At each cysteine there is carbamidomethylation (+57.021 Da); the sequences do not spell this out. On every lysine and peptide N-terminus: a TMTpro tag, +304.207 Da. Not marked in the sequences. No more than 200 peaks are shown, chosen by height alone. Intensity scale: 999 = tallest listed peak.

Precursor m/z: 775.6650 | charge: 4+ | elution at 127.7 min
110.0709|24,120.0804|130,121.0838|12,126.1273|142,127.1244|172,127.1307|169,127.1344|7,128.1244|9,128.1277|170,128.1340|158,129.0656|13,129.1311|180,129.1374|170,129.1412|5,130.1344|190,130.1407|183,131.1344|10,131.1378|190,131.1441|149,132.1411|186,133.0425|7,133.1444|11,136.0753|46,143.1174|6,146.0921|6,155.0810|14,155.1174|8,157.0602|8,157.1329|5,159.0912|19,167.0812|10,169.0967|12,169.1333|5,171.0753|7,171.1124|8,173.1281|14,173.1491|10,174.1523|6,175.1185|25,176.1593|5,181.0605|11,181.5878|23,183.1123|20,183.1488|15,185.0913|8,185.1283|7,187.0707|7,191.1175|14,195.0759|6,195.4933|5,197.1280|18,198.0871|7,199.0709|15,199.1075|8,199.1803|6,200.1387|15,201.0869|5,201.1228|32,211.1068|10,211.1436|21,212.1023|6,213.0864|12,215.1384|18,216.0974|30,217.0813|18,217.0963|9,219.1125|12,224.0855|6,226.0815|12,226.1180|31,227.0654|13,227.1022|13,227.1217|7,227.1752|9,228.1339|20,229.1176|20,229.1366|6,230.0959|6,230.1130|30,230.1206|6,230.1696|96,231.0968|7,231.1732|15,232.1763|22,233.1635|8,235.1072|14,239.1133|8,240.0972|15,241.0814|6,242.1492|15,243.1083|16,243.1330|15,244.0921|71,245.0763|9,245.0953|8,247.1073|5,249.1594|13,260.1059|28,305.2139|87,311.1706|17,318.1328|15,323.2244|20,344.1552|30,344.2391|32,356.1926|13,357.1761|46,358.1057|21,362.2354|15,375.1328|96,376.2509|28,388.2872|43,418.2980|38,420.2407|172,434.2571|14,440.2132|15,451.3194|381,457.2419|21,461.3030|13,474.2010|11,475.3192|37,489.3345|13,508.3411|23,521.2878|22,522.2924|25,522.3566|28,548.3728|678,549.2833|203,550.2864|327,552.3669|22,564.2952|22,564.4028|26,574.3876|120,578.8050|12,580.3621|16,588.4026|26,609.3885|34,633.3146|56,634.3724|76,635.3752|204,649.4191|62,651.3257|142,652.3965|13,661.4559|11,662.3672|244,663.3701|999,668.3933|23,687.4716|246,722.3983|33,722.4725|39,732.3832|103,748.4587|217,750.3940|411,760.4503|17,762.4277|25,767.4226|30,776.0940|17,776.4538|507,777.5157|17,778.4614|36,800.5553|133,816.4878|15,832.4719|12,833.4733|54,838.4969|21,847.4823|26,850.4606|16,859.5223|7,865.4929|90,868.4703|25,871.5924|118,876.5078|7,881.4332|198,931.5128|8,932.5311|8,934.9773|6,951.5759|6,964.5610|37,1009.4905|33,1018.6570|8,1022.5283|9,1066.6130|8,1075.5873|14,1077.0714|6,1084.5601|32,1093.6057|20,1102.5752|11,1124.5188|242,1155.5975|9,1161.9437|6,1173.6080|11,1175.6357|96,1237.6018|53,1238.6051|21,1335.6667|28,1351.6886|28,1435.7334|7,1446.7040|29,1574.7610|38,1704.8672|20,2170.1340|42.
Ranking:
1. DSGSVMQDLLTVTQNLEVSETPK | 0.99
Modified residues: only the fixed ones
Calculated mass: 3098.6302 Da
Precursor mass error: +0.2 ppm
Source protein: Melanoma-associated antigen D1 (Maged2, Q9ER67)
Residues: 22-44
Neutral mass: 3098.631 Da
Peak annotations:
y_1 451.3194
y_2 548.3728
y_3 649.4191
y_4 778.4614
y_5 865.4929
y_6 964.5610
y_7 1093.6057
y_18^2+ 1175.6357
b_1 420.2407
b_3 564.2952
b_4 651.3257
b_5 750.3940
b_6 881.4332
b_7 1009.4905
b_8 1124.5188
b_9 1237.6018
y_4-H2O 760.4503
y_5-H2O 847.4823
y_7-H2O 1075.5873
b_4-H2O 633.3146
b_5-H2O 732.3832
a_5 722.3983
int(TQN) 344.1552
int(QNL) 356.1926
int(QDL) 357.1761
int(MQD) 375.1328
int(TQNL) 457.2419
int(VMQD) 474.2010
tag ion 305.2139
reporter 126.1273
reporter 127.1244
reporter 127.1307
reporter 127.1344
reporter 128.1244
reporter 128.1277
reporter 128.1340
reporter 129.1311
reporter 129.1374
reporter 129.1412
reporter 130.1344
reporter 130.1407
reporter 131.1344
reporter 131.1378
reporter 131.1441
reporter 132.1411
reporter 133.1444
b_9 isotope 1238.6051

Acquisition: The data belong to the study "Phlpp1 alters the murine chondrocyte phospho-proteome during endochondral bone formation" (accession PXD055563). Origin (species): Mus musculus. Protease for the digest: trypsin. MS used: Orbitrap Fusion Lumos.